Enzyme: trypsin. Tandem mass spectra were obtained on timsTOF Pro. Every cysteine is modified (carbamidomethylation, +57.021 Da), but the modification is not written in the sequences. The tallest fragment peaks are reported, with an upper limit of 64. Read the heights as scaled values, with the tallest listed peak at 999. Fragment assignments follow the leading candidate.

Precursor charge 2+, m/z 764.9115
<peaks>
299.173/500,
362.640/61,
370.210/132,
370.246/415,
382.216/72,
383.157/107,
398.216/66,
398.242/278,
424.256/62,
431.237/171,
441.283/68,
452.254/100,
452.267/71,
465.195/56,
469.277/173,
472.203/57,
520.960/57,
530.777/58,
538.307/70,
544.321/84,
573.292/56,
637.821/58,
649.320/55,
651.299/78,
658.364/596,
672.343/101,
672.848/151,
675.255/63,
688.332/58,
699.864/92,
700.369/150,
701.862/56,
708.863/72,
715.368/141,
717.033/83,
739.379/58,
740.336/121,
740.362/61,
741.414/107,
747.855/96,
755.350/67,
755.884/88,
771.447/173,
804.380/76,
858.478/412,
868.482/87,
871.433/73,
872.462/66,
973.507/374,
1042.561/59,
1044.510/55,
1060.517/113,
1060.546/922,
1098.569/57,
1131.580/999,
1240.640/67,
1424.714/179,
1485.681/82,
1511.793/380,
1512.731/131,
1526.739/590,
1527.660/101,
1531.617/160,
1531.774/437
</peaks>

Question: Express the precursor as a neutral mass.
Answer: 1527.808 Da, which is the difference m/z − 1.00728 multiplied by 2.

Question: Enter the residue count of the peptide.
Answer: 14 residues.

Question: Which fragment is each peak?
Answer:
* 431.237 = y3 +QQR
* 544.321 = y4 +L
* 658.364 = y5 +N
* 771.447 = y6 +I
* 858.478 = y7 +S
* 973.507 = y8 +D
* 1060.546 = y9 +S
* 530.777 = y9(2+)
* 1131.580 = y10 +A
* 672.848 = y12(2+) +NV
* 299.173 = b3 +LAN
* 398.242 = b4 +V
* 469.277 = b5 +A
* 1098.569 = b11
* 699.864 = y13-NH3(2+)
* 452.254 = b5-NH3
* 538.307 = b6-H2O
* 740.362 = b8-H2O
* 370.246 = a4
* 441.283 = a5
* 370.210 = LQQ internal
* 700.369 = y13-NH3(2+) 13C

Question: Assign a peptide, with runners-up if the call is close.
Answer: LANVASDSINLQQR (99%)

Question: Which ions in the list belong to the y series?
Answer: y3, y4, y5, y6, y7, y8, y9, y10 and y12.

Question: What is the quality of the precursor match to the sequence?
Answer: The error is +5.2 ppm, given a calculated m/z of 764.9075.